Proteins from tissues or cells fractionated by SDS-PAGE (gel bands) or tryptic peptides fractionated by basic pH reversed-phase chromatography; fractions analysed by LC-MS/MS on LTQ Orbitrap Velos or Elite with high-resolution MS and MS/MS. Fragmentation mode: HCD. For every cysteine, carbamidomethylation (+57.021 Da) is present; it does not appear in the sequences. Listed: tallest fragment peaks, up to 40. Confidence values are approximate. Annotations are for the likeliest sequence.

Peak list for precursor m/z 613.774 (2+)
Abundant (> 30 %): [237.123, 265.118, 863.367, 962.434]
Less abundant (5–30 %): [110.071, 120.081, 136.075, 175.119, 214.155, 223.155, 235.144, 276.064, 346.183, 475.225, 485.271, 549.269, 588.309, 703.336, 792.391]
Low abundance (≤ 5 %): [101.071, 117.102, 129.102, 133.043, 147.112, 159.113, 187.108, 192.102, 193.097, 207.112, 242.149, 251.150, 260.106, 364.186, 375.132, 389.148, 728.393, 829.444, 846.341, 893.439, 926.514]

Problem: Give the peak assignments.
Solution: 175.119: y1 +R; 346.183: y3 +GN; 475.225: y4 +E; 588.309: y5 +L; 703.336: y6 +D; 863.367: y7 +C; 962.434: y8 +V; 265.118: b2 +TY; 364.186: b3 +V; 846.341: y7-17; 237.123: a2; 260.106: int(VC); 276.064: int(CD); 375.132: int(VCD); 389.148: int(CDL); 133.043: immonium C(cam); 136.075: immonium Y

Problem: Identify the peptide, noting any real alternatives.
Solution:
1) TYVCDLEGNR: very strong

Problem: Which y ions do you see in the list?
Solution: y1, y3, y4, y5, y6, y7 and y8.